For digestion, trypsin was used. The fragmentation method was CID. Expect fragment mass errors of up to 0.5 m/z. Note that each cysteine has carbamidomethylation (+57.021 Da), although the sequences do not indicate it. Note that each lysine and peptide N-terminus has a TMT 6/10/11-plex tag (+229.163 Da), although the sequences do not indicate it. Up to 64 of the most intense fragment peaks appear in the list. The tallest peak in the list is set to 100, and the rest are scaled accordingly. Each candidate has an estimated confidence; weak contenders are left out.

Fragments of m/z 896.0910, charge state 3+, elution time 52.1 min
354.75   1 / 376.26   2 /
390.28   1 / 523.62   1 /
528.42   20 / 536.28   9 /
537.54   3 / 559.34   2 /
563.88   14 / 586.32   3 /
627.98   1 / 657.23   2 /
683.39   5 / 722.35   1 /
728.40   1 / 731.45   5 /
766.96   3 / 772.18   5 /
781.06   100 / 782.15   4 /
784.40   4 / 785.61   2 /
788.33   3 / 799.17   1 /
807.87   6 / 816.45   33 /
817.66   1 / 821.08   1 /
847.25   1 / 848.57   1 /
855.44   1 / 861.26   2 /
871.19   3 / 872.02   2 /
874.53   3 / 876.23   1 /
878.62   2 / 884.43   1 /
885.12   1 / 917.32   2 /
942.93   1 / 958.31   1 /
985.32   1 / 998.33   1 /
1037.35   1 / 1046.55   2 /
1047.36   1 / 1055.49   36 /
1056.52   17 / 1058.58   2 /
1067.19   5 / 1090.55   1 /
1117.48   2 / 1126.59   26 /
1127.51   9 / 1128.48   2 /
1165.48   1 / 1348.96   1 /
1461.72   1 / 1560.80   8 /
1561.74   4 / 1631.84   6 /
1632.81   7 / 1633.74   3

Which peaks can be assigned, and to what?
- y2 +CK, 536.28
- y3 +F, 683.39
- y4 +T, 784.40
- y7 +PSS, 1055.49
- y7^2, 528.42
- y8 +A, 1126.59
- y8^2, 563.88
- b3 +CPV, 586.32
- b5 +AM, 788.33
- b7 +EE, 1046.55
- b11^2, 731.45
- b12 +V, 1560.80
- b12^2, 781.06
- b13 +A, 1631.84
- b13^2, 816.45
- b18-H2O^2, 1067.19
- b7 M+1, 1047.36
- y7 M+1, 1056.52
- y8 M+1, 1127.51
- b12 M+1, 1561.74
- b13 M+1, 1632.81

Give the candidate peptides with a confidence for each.
CPVAMEEADDNVAPSSTFCK (0.99)

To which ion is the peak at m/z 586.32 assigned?
The signal at m/z 586.32 is annotated b3: the first 3 residues (CPV), charge 1+.